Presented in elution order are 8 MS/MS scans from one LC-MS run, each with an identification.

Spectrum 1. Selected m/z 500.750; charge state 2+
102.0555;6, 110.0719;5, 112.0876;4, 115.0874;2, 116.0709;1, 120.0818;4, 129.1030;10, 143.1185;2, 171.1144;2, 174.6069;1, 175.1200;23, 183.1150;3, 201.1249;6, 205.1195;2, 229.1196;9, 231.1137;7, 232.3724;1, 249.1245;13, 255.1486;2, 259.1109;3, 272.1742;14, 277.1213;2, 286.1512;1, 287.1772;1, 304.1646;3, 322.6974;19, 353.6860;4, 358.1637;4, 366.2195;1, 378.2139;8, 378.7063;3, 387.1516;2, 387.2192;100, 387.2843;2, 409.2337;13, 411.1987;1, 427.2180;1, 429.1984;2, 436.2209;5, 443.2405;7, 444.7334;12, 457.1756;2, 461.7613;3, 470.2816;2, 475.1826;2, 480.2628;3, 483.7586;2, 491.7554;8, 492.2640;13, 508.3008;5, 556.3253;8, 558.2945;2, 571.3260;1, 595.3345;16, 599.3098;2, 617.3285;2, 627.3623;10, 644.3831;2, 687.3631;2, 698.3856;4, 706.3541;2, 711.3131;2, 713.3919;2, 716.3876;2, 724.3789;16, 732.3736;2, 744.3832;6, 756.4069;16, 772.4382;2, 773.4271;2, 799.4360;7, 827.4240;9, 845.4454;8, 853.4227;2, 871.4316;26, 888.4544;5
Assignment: EFESVHPR 0.99
Calculated monoisotopic mass: 999.4774 Da
Peak annotations: a1+ 102.0555; imm(H) 110.0719; imm(R-NH3) 112.0876; imm(F) 120.0818; y1+ 175.1200; a2+ 249.1245; y2-NH3+ 255.1486; b2-H2O+ 259.1109; y2+ 272.1742; b2+ 277.1213; y6-H2O++ 353.6860; y3+ 409.2337; y7-H2O++ 427.2180; y7++ 436.2209; b4-H2O+ 475.1826; y4+ 508.3008; y5+ 595.3345; b6-H2O+ 711.3131; y6+ 724.3789
Likely co-fragmented peptide: LDEALRER/2 at m/z 501.27, with b2+ 229.1196; y2+ 304.1646; b3+ 358.1637; b4+ 429.1984; y5+ 644.3831; b6+ 698.3856; y6+ 773.4271; y7+ 888.4544

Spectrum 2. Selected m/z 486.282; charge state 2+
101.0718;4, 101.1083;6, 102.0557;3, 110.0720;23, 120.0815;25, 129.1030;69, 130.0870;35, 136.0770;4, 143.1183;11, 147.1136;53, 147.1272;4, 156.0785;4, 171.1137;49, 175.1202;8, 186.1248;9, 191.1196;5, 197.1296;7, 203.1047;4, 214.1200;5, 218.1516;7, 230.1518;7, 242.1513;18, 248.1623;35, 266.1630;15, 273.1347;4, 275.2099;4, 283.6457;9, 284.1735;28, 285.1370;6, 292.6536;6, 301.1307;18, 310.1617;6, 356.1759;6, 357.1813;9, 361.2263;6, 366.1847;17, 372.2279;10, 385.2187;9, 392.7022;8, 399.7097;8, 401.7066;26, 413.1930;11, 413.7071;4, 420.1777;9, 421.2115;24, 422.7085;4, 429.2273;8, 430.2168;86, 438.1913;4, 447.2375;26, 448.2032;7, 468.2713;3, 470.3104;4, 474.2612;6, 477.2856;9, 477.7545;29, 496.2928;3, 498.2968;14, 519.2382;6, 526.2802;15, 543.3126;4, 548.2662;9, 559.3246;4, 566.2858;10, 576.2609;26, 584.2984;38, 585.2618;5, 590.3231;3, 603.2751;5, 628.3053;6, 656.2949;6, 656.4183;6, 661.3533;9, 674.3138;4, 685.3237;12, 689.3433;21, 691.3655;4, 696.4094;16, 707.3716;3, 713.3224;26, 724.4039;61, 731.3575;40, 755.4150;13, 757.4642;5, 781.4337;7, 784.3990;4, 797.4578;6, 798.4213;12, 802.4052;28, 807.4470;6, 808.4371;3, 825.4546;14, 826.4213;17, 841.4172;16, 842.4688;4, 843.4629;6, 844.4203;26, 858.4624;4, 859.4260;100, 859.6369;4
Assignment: LDRLPETK 0.99
Calculated monoisotopic mass: 970.5447 Da
Peak annotations: imm(K) 101.1083; imm(E) 102.0557; y1-H2O+ 129.1030; y1-NH3+ 130.0870; y1+ 147.1136; y2-H2O+ 230.1518; y2+ 248.1623; y6++ 372.2279; b3+ 385.2187; a4+ 470.3104; y4+ 474.2612; parent-H2O++ 477.2856; b4+ 498.2968; a6+ 696.4094; b6-NH3+ 707.3716; b6+ 724.4039; a7+ 797.4578; b7-H2O+ 807.4470; b7-NH3+ 808.4371; b7+ 825.4546; y7+ 858.4624
Likely co-fragmented peptide: LGAFHYHK/2 at m/z 486.76, with b2+ 171.1137; b3+ 242.1513; y2+ 284.1735; y3+ 447.2375; b5+ 526.2802; y4+ 584.2984; b6+ 689.3433; y6+ 802.4052; y7+ 859.4260

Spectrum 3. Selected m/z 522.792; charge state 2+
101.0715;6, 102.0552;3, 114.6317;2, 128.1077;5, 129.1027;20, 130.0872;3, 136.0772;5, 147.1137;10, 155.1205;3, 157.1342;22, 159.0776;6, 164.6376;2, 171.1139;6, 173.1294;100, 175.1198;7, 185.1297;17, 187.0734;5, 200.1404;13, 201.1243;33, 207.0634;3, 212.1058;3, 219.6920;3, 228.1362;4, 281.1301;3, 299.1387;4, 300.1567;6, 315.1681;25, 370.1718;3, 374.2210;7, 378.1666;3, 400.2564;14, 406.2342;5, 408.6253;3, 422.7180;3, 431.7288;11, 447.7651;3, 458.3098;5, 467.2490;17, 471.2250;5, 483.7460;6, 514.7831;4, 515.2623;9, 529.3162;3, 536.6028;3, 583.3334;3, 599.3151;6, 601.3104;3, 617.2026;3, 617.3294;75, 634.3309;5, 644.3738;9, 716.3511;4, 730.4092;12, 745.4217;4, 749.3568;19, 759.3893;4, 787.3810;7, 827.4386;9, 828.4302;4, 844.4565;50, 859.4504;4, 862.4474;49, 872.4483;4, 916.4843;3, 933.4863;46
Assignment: TVNLPNSATK 0.99
Calculated monoisotopic mass: 1043.5611 Da
Peak annotations: y1-H2O+ 129.1027; y1-NH3+ 130.0872; y1+ 147.1137; int. SA 159.0776; a2+ 173.1294; int. NL-CO 200.1404; b2+ 201.1243; int. PN 212.1058; int. NL 228.1362; int. PNS 299.1387; b3+ 315.1681; int. PNSA 370.1718; y4+ 406.2342; int. PNSAT 471.2250; y6-H2O+ 599.3151; y6+ 617.3294; y7+ 730.4092; y8-NH3+ 827.4386; y8+ 844.4565

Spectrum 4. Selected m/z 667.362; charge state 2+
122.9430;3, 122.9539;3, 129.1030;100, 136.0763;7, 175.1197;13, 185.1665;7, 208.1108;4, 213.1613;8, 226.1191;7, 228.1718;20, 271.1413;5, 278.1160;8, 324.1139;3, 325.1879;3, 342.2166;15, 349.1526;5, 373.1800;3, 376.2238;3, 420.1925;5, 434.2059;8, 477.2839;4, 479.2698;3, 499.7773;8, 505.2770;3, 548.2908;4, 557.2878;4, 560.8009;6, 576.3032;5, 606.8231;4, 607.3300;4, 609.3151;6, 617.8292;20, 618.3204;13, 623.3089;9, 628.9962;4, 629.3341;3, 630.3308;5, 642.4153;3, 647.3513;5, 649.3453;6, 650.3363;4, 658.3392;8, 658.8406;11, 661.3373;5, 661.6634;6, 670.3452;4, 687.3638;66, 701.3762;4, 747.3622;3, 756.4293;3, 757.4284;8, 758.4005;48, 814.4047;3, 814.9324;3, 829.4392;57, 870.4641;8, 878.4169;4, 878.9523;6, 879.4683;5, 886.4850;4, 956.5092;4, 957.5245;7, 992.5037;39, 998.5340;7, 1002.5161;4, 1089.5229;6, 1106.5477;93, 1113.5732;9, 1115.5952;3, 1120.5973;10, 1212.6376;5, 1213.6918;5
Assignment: VKNYAAPVNAMR 0.99
Calculated monoisotopic mass: 1332.6972 Da
Peak annotations: imm(Y) 136.0763; y1+ 175.1197; b2+ 228.1718; int. NY 278.1160; b3-NH3+ 325.1879; b3+ 342.2166; int. NYA 349.1526; int. NYAA 420.1925; a4+ 477.2839; b9++ 479.2698; b4+ 505.2770; y11-NH3++ 609.3151; y11++ 617.8292; b6-H2O+ 629.3341; b6-NH3+ 630.3308; b6+ 647.3513; parent-NH3++ 658.8406; y6-NH3+ 670.3452; y6+ 687.3638; y7+ 758.4005; y8+ 829.4392; b9+ 957.5245; y9+ 992.5037; y10-NH3+ 1089.5229; y10+ 1106.5477

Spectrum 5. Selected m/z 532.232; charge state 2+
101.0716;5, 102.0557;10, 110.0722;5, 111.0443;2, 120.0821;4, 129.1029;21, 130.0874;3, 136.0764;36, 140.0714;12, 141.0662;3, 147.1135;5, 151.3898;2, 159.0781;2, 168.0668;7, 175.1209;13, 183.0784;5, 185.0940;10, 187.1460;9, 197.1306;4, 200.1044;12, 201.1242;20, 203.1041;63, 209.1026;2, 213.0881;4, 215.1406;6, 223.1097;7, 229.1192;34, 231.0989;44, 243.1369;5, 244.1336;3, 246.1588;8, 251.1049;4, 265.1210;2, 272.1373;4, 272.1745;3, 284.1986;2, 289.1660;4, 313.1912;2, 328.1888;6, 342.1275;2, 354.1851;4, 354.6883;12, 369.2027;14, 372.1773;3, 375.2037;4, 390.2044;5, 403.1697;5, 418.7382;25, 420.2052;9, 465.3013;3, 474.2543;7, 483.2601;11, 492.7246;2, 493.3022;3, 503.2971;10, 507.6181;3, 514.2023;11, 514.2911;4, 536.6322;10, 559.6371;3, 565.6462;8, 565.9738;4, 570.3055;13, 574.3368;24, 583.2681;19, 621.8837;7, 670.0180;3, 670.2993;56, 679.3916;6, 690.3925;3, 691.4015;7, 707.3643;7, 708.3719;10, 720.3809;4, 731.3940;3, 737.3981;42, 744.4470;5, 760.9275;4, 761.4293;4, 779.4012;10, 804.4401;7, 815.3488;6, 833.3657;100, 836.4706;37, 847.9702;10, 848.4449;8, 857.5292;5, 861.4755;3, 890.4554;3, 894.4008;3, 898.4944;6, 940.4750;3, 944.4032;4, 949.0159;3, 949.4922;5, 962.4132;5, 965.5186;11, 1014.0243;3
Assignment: TEYSYMNR 0.99
Calculated monoisotopic mass: 1062.4440 Da
Peak annotations: imm(E) 102.0557; imm(Y) 136.0764; y1+ 175.1209; a2+ 203.1041; b2-H2O+ 213.0881; b2+ 231.0989; y2-NH3+ 272.1373; y2+ 289.1660; y3+ 420.2052; y4+ 583.2681; y5+ 670.2993; y6-H2O+ 815.3488; y6+ 833.3657; y7-H2O+ 944.4032; y7+ 962.4132

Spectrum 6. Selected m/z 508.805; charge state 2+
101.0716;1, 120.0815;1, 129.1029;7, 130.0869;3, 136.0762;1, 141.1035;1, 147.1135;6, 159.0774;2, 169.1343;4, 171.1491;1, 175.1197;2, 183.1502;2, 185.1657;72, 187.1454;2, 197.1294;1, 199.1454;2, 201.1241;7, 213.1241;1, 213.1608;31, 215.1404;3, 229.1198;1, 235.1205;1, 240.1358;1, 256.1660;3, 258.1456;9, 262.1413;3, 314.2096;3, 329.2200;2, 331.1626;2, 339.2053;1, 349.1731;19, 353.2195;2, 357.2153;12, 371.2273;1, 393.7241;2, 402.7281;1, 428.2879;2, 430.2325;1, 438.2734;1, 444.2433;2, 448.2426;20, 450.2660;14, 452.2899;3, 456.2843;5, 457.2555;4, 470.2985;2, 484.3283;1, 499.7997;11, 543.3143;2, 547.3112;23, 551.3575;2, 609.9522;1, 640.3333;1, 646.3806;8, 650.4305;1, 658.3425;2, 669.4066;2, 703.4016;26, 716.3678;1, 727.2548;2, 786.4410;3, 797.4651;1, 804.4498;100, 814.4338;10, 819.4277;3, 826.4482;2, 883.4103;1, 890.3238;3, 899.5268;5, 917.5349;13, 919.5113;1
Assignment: VLTGVVVSDK 0.99
Calculated monoisotopic mass: 1015.5914 Da
Peak annotations: y1-H2O+ 129.1029; y1-NH3+ 130.0869; y1+ 147.1135; int. TG 159.0774; int. VV-CO 171.1491; a2+ 185.1657; int. LT-CO 187.1454; int. LT-H2O 197.1294; int. VV 199.1454; b2+ 213.1608; int. LT 215.1404; int. TGV-H2O 240.1358; int. GVV 256.1660; int. TGV 258.1456; y2+ 262.1413; b3+ 314.2096; y3-H2O+ 331.1626; y3+ 349.1731; b4-H2O+ 353.2195; int. TGVV 357.2153; b4+ 371.2273; y8-H2O++ 393.7241; y8++ 402.7281; y4-H2O+ 430.2325; y4+ 448.2426; y9-H2O++ 450.2660; b5-H2O+ 452.2899; b5+ 470.2985; parent-H2O++ 499.7997; y5+ 547.3112; b6-H2O+ 551.3575; y6+ 646.3806; b7-H2O+ 650.4305; y7+ 703.4016; y8-H2O+ 786.4410; y8+ 804.4498; y9-H2O+ 899.5268; y9+ 917.5349

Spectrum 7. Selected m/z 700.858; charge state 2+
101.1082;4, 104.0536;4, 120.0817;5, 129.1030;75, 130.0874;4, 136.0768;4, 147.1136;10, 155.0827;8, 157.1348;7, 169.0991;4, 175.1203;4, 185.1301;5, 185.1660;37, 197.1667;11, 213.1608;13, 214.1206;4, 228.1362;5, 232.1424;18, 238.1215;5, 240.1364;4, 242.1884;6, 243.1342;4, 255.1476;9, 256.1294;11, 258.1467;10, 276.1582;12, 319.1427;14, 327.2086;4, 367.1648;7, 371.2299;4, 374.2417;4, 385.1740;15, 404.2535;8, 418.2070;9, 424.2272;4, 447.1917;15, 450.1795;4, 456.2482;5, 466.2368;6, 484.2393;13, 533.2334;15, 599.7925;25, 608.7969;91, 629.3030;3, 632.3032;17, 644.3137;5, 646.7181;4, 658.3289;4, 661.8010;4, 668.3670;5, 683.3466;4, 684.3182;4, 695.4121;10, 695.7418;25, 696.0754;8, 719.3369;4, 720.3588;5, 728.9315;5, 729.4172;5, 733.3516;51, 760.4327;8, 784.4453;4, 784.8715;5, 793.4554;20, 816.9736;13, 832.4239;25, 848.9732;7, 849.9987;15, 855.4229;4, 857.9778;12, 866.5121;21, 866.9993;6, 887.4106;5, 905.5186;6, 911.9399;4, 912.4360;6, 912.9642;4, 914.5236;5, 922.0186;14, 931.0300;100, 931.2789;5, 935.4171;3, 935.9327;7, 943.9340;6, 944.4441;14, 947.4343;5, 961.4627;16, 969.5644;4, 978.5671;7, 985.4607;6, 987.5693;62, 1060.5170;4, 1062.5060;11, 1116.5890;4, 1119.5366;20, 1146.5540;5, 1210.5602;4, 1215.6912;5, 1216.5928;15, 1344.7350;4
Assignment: LAPGTEVTVDADGR 0.99
Calculated monoisotopic mass: 1399.6943 Da
Peak annotations: a2+ 157.1348; y1+ 175.1203; b2+ 185.1301; y2+ 232.1424; int. PGT-H2O 238.1215; int. PGT 256.1294; int. PGTE 385.1740; y4+ 418.2070; int. PGTEV 484.2393; y5+ 533.2334; y12-H2O++ 599.7925; y12++ 608.7969; y6+ 632.3032; y13++ 644.3137; b7+ 668.3670; y7+ 733.3516; y8+ 832.4239; y9-NH3+ 944.4441; y9+ 961.4627; y10+ 1062.5060; y11+ 1119.5366; y12+ 1216.5928

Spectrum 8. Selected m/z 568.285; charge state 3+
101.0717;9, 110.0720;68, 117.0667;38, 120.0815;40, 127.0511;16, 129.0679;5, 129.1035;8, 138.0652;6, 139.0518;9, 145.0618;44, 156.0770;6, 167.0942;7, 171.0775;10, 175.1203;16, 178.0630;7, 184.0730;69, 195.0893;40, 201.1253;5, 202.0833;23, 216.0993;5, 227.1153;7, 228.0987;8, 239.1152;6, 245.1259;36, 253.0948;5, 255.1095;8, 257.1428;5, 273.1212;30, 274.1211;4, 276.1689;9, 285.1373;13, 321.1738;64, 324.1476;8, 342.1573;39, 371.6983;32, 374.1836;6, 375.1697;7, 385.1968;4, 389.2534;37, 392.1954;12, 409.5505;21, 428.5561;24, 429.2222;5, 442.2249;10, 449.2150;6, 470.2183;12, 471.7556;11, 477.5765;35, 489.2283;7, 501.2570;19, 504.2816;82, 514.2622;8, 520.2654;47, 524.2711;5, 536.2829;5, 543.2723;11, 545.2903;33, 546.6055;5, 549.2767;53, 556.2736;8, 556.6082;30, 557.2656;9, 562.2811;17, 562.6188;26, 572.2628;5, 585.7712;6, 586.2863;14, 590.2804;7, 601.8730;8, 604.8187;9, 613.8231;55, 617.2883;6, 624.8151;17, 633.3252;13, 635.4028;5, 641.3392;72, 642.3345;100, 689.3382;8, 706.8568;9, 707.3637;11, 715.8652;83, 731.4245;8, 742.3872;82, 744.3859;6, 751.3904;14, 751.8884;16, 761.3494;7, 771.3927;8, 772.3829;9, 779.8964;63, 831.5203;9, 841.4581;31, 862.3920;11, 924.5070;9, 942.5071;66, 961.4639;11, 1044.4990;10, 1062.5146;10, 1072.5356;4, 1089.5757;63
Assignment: GSGAFGHFTVTHDITR 0.99
Calculated monoisotopic mass: 1701.8223 Da
Peak annotations: int. GA-CO 101.0717; imm(H) 110.0720; a2+ 117.0667; imm(F) 120.0815; b2-H2O+ 127.0511; int. GA 129.0679; b2+ 145.0618; int. GH-CO 167.0942; y1+ 175.1203; b3-H2O+ 184.0730; int. GH 195.0893; int. TV 201.1253; b3+ 202.0833; int. SGA 216.0993; int. TH 239.1152; a4+ 245.1259; int. HD 253.0948; b4-H2O+ 255.1095; int. HF-CO 257.1428; b4+ 273.1212; y2+ 276.1689; int. HF 285.1373; y5++ 321.1738; int. FGH 342.1573; y6++ 371.6983; y3+ 389.2534; y8++ 471.7556; int. FGHF 489.2283; y13+++ 501.2570; y4+ 504.2816; y14+++ 520.2654; y9-H2O++ 536.2829; y9++ 545.2903; y15+++ 549.2767; parent-H2O+++ 562.2811; parent-H2O+++ iso1 562.6188; y10-H2O++ 604.8187; y10++ 613.8231; y11-H2O++ 633.3252; y5+ 641.3392; y11++ 642.3345; y12-H2O++ 706.8568; y12-H2O++ iso1 707.3637; y12++ 715.8652; y6+ 742.3872; y13++ 751.3904; y13++ iso1 751.8884; b8+ 761.3494; y14-NH3++ 771.3927; y14++ 779.8964; y7+ 841.4581; b9+ 862.3920; y8-H2O+ 924.5070; y8+ 942.5071; b10+ 961.4639; b11-H2O+ 1044.4990; b11+ 1062.5146; y9+ 1089.5757

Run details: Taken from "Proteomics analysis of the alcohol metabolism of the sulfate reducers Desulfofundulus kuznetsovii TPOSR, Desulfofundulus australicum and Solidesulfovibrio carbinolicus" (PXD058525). Sample conditions: material: cells; genotype: wild type; treatment: electron donor: ethanol; dose: 20 mM; medium: sulfate basal medium with cobalt and vitamin B12; time: mid-exponential phase. Cleavage enzyme: trypsin. Fragmentation by HCD; spectra measured on Orbitrap Exploris 480.